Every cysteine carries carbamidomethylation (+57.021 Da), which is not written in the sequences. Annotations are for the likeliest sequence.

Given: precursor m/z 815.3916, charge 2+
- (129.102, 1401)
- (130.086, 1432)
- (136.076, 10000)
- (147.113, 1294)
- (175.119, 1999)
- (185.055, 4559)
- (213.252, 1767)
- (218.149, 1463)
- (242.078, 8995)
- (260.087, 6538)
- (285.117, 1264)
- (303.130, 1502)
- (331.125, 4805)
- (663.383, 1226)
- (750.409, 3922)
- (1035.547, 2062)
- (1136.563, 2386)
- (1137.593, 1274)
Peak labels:
mz,ion
147.113,y1
218.149,y2
663.383,y6
750.409,y7
1035.547,y10
260.087,b3
331.125,b4
129.102,y1-H2O
130.086,y1-NH3
185.055,b2-H2O
242.078,b3-H2O
303.130,a4
136.076,Imm-Y
Putative peptide: DSGAYTGEVSGQFLAK
Assignment confidence: fairly confident
Modifications: none | Chemical formula: C71H108N18O26 | Theoretical neutral mass: 1628.7682 Da | Error: +0.3 ppm | Measured neutral mass: 1628.769 Da

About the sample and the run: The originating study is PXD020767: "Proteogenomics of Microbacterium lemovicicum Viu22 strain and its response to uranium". Origin (species): Microbacterium sp. LEw-1055. Digest: trypsin. Data were collected on Q Exactive HF.